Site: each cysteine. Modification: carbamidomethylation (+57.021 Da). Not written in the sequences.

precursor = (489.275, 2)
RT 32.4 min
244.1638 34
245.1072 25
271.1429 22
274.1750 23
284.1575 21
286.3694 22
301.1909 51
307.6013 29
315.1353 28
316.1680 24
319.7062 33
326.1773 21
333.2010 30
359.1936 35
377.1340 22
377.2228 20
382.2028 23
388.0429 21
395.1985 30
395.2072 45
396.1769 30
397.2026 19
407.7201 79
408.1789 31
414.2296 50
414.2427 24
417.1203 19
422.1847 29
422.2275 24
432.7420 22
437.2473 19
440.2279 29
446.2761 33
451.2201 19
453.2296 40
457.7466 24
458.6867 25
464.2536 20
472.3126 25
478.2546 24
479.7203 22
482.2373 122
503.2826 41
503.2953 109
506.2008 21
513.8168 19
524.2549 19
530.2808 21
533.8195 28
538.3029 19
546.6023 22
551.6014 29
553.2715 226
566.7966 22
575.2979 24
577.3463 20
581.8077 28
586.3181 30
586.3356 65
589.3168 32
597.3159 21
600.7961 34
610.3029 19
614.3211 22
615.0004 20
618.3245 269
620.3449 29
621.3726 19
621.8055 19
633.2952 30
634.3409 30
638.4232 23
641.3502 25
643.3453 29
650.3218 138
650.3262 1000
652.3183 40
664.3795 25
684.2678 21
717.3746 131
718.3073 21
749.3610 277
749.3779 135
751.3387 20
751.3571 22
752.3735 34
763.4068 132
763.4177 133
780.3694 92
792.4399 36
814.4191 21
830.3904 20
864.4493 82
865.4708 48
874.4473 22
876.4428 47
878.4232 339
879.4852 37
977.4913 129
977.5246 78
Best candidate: LTLPASGYR (0.99)
Molecular formula: C44H72N12O13
Theoretical neutral mass: 976.5342 Da
Matched intensity: 29%
Bond coverage: 6 of 8
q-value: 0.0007
Assigned peaks:
mz,ion
395.21,y3
482.24,y4
553.27,y5
650.33,y6
763.41,y7
382.20,y7^2+
864.45,y8
633.30,y6-NH3

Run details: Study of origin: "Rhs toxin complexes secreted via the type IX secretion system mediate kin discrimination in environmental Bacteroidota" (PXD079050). Species: Chryseobacterium nematophagum. Sample conditions: material: culture supernatant (secreted proteins); time: overnight culture; extract: TCA precipitation. Proteins were cut into peptides with trypsin. Acquisition instrument: timsTOF HT.